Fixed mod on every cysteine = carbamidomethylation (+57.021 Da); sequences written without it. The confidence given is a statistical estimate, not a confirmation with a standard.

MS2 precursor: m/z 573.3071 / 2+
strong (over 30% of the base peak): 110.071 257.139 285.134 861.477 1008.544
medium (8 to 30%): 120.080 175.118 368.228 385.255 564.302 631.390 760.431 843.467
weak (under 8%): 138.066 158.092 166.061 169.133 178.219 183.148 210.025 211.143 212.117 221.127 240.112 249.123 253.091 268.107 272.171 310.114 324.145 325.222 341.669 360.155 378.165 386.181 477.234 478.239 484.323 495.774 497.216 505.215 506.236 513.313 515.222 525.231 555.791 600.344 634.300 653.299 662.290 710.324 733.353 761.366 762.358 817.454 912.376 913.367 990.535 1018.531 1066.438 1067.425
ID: HFTEFVPLR
Estimated confidence: 99%
Modified residues: none
Mass error: -2.9 ppm
Matched intensity: 87%
Protein: V-type proton ATPase catalytic subunit A (ATP6V1A, P38606)
Taxon: Homo sapiens
Precursor neutral mass: 1144.600 Da
Explained peaks: 110.071 -> immonium H; 120.080 -> immonium F; 158.092 -> y1-NH3; 175.118 -> y1; 183.148 -> internal PL-CO; 211.143 -> internal PL; 221.127 -> internal FT-CO; 249.123 -> internal FT; 257.139 -> a2; 285.134 -> b2; 360.155 -> internal FTE-H2O; 368.228 -> y3-NH3; 378.165 -> internal FTE; 385.255 -> y3; 386.181 -> b3; 477.234 -> internal TEFV; 484.323 -> y4; 495.774 -> y8-H2O²⁺; 497.216 -> b4-H2O; 515.222 -> b4; 525.231 -> internal FTEF; 564.302 -> precursor-H2O²⁺; 631.390 -> y5; 634.300 -> a5; 662.290 -> b5; 760.431 -> y6; 843.467 -> y7-H2O; 861.477 -> y7; 990.535 -> y8-H2O; 1008.544 -> y8

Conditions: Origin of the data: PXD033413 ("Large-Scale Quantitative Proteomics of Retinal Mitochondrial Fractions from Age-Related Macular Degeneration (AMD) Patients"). In terms of species, the sample is from Homo sapiens. Sample details: material: retinal pigment epithelium, organelle-enriched fraction; clinical group: early AMD (Minnesota Grading System stage 2). Protein cleavage by trypsin. The measurements were made on Orbitrap Fusion Lumos.